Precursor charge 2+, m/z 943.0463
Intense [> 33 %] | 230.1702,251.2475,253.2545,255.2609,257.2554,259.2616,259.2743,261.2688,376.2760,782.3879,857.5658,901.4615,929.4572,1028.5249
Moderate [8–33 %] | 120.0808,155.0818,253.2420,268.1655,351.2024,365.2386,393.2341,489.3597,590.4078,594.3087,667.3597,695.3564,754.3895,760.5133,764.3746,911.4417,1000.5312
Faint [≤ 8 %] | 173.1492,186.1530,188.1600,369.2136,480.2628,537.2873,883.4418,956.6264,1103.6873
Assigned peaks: y(1) +K[+229.1629] 376.28; y(2) +I 489.36; y(3) +T 590.41; y(5) +GL 760.51; y(6) +P 857.57; y(7) +V 956.63; b(1) +[+229.1629]-Y 393.23; b(2) +S 480.26; b(3) +G 537.29; b(4) +G 594.31; b(5) +T 695.36; b(6) +S 782.39; b(7) +F 929.46; b(8) +V 1028.52; b(6)-H2O 764.37; b(7)-H2O 911.44; a(1) 365.24; a(5) 667.36; a(6) 754.39; a(7) 901.46; a(8) 1000.53; PGL internal 268.17; PGLT internal 369.21; imm. F 120.08; intact tag 230.17
Putative peptide: [+229.1629]-YSGGTSFVPGLTIK[+229.1629] - more likely than not, 75%
Neutral mass: 1884.078 Da

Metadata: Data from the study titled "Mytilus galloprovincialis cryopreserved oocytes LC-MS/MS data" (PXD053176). The sample was sourced from Mytilus galloprovincialis. Experimental condition: material: oocytes; multiplexed conditions: seawater control, DMSO 1.5 M, ethylene glycol 1.5 M, each cryoprotectant with flash freezing or monitored slow freezing; fraction: 8. The digesting enzyme was trypsin. These spectra were measured on LTQ Orbitrap Elite.